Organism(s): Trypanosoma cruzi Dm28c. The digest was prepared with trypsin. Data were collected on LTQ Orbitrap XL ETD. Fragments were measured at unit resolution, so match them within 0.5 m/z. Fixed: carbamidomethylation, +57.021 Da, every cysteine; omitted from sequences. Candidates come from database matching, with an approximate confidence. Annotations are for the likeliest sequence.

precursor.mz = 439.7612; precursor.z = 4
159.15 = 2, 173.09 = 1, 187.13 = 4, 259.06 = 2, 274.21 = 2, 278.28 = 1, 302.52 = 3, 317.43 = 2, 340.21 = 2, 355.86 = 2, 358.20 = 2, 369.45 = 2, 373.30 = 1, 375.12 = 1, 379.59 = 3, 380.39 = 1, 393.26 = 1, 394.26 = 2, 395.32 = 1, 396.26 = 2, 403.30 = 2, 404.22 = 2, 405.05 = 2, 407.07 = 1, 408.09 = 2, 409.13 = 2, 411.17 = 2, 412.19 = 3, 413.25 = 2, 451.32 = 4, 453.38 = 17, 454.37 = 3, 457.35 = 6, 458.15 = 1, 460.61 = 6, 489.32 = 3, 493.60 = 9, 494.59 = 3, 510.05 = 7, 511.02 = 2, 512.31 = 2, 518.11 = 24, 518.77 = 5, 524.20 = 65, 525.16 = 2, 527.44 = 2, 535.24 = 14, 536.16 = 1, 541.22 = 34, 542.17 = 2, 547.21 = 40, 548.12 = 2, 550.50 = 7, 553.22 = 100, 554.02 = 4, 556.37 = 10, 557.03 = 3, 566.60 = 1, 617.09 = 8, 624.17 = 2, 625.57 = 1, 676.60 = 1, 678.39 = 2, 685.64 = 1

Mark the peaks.
453.38 [y8++], 518.11 [y14-H2O+++], 524.20 [b5+], 525.16 [b5+ isotope], 553.22 [y15+++], 617.09 [y11++]

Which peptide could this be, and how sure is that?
{"VSSIHTILPALNHVVR": "99%"}

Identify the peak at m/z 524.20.
The m/z 524.20 peak is b5+, meaning the first 5 residues (VSSIH), charge 1+.